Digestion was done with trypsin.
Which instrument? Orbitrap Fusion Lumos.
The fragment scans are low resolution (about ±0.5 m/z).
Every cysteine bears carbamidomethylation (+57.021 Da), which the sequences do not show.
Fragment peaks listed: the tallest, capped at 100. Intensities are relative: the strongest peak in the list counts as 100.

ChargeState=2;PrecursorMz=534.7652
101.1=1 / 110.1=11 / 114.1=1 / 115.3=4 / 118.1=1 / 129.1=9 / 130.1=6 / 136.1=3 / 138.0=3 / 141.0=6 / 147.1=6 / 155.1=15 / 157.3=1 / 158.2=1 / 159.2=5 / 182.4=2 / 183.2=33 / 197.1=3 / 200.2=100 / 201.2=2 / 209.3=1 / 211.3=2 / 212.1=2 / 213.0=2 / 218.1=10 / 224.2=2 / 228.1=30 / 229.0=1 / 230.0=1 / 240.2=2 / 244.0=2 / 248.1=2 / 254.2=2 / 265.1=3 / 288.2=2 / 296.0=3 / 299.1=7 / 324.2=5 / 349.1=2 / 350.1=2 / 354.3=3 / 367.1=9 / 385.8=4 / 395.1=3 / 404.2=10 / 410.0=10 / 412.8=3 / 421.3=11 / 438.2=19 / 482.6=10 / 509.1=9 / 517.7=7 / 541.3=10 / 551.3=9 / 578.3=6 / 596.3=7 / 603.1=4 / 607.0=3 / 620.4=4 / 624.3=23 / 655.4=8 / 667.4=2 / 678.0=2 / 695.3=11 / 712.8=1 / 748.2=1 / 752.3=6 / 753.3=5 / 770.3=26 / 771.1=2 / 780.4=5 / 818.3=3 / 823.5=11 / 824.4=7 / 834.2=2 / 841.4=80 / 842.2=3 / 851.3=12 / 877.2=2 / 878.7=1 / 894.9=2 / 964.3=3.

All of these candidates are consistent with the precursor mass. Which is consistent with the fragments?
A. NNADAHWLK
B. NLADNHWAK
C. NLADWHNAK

Candidate B, NLADNHWAK. Tally of matched b and y ions: 2 for A, 12 for B and 10 for C.

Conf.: 99%
Interpreted peaks:
110.1 H immonium
129.1 y1-18
147.1 y1
200.2 a2
218.1 y2
228.1 b2
299.1 b3
404.2 y3
421.3 y7^2
541.3 y4
655.4 y5
752.3 y6-18
770.3 y6
771.1 y6 M+1
834.2 b7-17
841.4 y7
842.2 y7 M+1
851.3 b7